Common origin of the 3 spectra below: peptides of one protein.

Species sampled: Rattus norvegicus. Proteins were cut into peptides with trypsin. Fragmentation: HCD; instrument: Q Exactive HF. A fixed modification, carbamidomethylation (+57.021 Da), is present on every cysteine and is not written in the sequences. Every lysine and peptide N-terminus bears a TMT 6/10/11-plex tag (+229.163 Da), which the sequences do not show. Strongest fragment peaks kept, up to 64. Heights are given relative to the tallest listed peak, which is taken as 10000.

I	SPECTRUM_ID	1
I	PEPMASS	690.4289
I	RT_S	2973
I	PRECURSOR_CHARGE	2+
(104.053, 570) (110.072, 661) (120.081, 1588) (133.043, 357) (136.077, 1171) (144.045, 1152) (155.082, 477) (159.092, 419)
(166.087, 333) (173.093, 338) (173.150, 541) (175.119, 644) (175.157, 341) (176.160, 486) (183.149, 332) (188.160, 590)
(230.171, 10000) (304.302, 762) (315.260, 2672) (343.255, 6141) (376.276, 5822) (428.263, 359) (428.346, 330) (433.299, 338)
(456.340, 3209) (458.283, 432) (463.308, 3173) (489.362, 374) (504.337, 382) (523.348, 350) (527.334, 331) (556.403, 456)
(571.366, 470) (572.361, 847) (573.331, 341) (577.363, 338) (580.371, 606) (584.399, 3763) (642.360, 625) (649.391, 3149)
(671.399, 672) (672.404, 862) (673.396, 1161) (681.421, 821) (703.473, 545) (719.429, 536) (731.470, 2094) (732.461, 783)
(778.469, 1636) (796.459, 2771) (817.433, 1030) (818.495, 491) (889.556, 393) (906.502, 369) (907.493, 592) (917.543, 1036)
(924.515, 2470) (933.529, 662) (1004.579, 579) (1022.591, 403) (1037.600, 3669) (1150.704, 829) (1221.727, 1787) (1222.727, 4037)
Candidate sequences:
- ILQFWSK (confidence 99%)
Fragment ions:
376.276 → y1
463.308 → y2
649.391 → y3
796.459 → y4
924.515 → y5
1037.600 → y6
343.255 → b1
456.340 → b2
584.399 → b3
731.470 → b4
917.543 → b5
1004.579 → b6
906.502 → y5-18
907.493 → y5-17
315.260 → a1
428.346 → a2
556.403 → a3
703.473 → a4
889.556 → a5
681.421 → prec-18^2
120.081 → imm. F
159.092 → imm. W
230.171 → whole tag

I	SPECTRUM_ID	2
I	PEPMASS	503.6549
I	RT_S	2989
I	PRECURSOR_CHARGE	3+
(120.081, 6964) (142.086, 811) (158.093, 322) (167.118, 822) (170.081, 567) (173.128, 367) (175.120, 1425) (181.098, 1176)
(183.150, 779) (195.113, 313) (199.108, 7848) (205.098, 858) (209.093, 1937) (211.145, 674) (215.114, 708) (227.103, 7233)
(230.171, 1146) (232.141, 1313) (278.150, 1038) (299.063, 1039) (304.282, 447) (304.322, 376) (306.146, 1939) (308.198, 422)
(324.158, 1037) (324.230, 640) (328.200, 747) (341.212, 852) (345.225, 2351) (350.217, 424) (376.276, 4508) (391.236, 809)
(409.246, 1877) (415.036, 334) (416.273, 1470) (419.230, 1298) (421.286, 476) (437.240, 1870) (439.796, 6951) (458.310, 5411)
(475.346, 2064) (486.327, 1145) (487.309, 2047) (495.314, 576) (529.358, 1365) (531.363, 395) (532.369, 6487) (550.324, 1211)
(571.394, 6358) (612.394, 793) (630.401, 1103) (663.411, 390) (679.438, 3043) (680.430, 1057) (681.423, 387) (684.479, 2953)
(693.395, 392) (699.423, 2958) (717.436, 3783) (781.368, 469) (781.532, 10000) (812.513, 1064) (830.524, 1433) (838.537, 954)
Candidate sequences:
- SVITSIFGVK (confidence 99%)
Fragment ions:
376.276 → y1
475.346 → y2
532.369 → y3
679.438 → y4
416.273 → b2
529.358 → b3
630.401 → b4
717.436 → b5
830.524 → b6
612.394 → b4-18
699.423 → b5-18
812.513 → b6-18
120.081 → imm. F
230.171 → whole tag

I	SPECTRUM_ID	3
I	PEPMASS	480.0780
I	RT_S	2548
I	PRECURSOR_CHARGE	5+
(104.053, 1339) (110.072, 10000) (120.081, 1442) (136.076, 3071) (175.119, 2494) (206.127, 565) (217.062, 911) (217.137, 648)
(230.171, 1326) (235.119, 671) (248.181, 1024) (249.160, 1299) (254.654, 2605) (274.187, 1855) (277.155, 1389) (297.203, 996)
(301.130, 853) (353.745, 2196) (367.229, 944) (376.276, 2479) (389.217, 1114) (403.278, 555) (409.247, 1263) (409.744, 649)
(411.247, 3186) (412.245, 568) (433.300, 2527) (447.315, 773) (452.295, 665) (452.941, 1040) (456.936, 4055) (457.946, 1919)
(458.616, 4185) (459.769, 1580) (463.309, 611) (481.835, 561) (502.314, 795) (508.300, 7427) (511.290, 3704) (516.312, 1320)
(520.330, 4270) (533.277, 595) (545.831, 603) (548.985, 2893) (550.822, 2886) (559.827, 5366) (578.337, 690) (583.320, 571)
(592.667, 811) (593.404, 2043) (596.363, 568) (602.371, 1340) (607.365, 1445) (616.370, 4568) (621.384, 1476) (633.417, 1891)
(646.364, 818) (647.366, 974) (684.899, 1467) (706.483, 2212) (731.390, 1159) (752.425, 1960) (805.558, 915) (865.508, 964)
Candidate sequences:
- DKDTLSIHYLMLPHVR (confidence 99%)
Fragment ions:
175.119 → y1
274.187 → y2
411.247 → y3
206.127 → y3^2
508.300 → y4
254.654 → y4^2
621.384 → y5
752.425 → y6
865.508 → y7
583.320 → y9^2
389.217 → y9^3
409.247 → b3^2
459.769 → b4^2
516.312 → b5^2
559.827 → b6^2
616.370 → b7^2
684.899 → b8^2
456.936 → b8^3
511.290 → b9^3
548.985 → b10^3
592.667 → b11^3
550.822 → b6-18^2
607.365 → b7-18^2
235.119 → internal-PH
249.160 → internal-YL-28
277.155 → internal-YL
301.130 → internal-HY
104.053 → imm. M
110.072 → imm. H
136.076 → imm. Y
230.171 → whole tag

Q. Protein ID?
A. Isoleucine--tRNA ligase, cytoplasmic (Iars1, F1LS86).

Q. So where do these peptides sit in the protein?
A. ILQFWSK (18-24), DKDTLSIHYLMLPHVR (795-810), SVITSIFGVK (1116-1125).

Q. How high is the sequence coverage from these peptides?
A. The coverage comes to 33 of 1262 residues, or 3%.